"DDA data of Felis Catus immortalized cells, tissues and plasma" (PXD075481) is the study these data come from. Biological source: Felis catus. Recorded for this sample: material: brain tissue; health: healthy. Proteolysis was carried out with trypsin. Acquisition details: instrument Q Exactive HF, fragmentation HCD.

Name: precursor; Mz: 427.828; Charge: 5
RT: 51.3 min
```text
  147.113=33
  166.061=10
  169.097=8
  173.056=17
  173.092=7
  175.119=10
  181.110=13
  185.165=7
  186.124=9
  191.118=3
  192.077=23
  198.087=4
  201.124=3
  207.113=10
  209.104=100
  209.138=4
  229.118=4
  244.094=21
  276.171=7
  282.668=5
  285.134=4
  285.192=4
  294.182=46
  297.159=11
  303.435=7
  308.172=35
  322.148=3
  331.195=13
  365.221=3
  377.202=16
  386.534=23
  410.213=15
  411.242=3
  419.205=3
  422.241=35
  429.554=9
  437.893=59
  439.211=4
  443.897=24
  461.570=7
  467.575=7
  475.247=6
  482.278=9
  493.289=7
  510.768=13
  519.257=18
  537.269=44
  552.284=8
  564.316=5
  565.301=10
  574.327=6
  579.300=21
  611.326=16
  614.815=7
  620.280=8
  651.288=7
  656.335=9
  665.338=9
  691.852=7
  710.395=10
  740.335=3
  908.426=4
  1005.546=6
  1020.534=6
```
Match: AHVGKPAPDFHATAVVDGAFK
Reliability: 99%
Modified residues: none | Molecular formula: C98H147N27O27 | Monoisotopic mass: 2134.0960 Da | Intensity explained: 65% | Cleavages seen: 14 of 20 | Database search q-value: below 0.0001 | Source protein: Peroxiredoxin-2 (PRDX2, A0ABI8ARQ5) | Protein positions: 6-26 | Species: Felis catus | Neutral mass: 2134.104 Da | Order taken from the database: A1-H2, G4-K5, P6-A7, P8-F10
Annotation:
y1+	147.113
internal-PA	169.097
internal-DG	173.056
internal-AT	173.092
a2+	181.110
internal-GK	186.124
b2+	209.104
internal-DGA	244.094
y2-H2O+	276.171
internal-FH	285.134
internal-VGK	285.192
y2+	294.182
b3+	308.172
b7++	331.195
y3+	365.221
b11+++	386.534
b12+++	410.213
y4+	422.241
b13+++	443.897
b14+++	467.575
b5+	493.289
b10++	510.768
y5-H2O+	519.257
y5+	537.269
b11++	579.300
b12++	614.815
b13-H2O++	656.335
b13++	665.338
b14-H2O++	691.852
b10+	1020.534